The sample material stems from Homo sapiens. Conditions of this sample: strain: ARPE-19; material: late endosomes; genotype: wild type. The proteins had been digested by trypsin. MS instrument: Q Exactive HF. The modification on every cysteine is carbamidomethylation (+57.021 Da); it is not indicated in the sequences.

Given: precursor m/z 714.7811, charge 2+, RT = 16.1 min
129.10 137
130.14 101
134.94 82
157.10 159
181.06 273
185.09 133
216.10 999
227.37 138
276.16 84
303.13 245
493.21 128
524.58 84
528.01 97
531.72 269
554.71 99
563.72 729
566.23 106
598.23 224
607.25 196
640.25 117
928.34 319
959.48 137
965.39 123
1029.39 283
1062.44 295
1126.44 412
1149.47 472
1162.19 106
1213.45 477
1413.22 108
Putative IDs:
#1 SQSPTCQM(+15.99)CGEK 99%
Mods: oxidation on M8
Calculated monoisotopic mass: 1427.5479 Da
Precursor mass error: -0.2 ppm
Share of listed intensity explained: 81%
Bonds covered: 7 of 11
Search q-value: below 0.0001
From protein: Tetraspanin-31 (TSPAN31, Q12999)
Position in protein: 152-163
Species: Homo sapiens
Measured neutral mass: 1427.548 Da
Assigned peaks: 129.10 -> y1-H2O, 157.10 -> int. SP-CO, 185.09 -> int. SP, 216.10 -> b2, 276.16 -> y2, 303.13 -> b3, 493.21 -> y4, 531.72 -> y9-CH4SO²⁺, 554.71 -> y9-H2O²⁺, 563.72 -> y9²⁺, 598.23 -> y10-H2O²⁺, 607.25 -> y10²⁺, 640.25 -> y5, 928.34 -> y7, 1029.39 -> y8, 1062.44 -> y9-CH4SO, 1126.44 -> y9, 1149.47 -> y10-CH4SO, 1213.45 -> y10